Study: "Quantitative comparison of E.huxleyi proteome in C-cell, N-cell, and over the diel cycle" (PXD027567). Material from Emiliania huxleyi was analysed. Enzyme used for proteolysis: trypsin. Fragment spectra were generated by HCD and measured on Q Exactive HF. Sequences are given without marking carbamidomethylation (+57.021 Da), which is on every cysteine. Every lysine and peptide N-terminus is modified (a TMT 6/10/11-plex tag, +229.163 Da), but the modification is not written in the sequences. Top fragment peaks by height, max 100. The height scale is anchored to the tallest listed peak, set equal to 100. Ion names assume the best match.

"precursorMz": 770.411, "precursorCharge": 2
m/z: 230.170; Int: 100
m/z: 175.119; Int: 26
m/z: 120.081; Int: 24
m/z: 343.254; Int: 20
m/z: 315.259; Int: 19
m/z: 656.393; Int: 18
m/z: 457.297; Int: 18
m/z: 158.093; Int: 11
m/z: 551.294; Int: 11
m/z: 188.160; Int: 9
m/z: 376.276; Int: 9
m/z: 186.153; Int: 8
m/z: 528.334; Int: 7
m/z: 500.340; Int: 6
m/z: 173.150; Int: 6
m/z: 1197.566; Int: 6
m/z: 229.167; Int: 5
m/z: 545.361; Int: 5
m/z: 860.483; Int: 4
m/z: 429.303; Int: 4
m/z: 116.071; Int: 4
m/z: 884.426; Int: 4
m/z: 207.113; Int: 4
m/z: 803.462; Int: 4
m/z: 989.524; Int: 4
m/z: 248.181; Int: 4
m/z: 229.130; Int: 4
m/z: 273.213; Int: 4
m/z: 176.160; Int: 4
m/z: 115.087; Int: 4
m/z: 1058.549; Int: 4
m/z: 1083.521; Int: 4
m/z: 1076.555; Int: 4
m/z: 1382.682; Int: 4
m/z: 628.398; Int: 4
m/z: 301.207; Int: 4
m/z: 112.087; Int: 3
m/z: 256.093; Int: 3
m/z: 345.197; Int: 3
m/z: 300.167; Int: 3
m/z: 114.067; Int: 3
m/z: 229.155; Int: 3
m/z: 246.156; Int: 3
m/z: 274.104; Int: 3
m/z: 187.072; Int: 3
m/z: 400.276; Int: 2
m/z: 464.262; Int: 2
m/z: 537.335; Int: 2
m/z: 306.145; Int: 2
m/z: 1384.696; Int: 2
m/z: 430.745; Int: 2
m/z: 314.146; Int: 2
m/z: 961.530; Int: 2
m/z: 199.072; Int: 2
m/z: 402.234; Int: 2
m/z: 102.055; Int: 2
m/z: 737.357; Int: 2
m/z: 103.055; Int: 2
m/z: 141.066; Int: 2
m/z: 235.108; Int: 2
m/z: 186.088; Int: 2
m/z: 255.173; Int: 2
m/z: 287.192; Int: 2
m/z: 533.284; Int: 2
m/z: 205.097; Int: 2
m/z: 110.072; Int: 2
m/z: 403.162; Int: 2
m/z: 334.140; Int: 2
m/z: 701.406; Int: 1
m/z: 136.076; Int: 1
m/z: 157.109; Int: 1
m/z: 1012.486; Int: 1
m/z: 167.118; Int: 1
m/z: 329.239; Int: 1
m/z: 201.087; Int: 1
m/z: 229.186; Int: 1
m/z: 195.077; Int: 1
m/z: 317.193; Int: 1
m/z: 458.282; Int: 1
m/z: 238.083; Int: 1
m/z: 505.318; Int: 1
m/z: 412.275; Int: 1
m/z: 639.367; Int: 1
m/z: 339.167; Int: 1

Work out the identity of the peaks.
102.055 E immonium, 112.087 R-NH3 immonium, 120.081 F immonium, 157.109 y1-H2O, 158.093 y1-NH3, 175.119 y1, 186.088 NA internal, 187.072 GE internal, 205.097 FG internal, 207.113 SF-CO internal, 229.130 y2-NH3, 230.170 tag ion, 235.108 SF internal, 246.156 y2, 256.093 GES-H2O internal, 274.104 GES internal, 300.167 y3-NH3, 306.145 SFA internal, 314.146 NAQ internal, 315.259 a1, 317.193 y3, 334.140 FGE internal, 343.254 b1, 429.303 a2, 457.297 b2, 464.262 y4, 500.340 a3, 528.334 b3, 533.284 y5-H2O, 551.294 y5, 628.398 a4, 639.367 b4-NH3, 656.393 b4, 737.357 y7, 803.462 b5, 860.483 b6, 884.426 y8, 961.530 a7, 989.524 b7, 1012.486 y9, 1058.549 b8-H2O, 1076.555 b8, 1083.521 y10, 1197.566 y11

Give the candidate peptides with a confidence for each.
INAQFGESFAAR
Probability: 99%

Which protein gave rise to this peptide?
Uncharacterized protein (EHUX00137_LOCUS26034, A0A7S3SSK6), residues 124 to 135 (shared; other genes: 1).

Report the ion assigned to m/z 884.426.
The ion y8 accounts for m/z 884.426: the last 8 residues (FGESFAAR), charge 1+.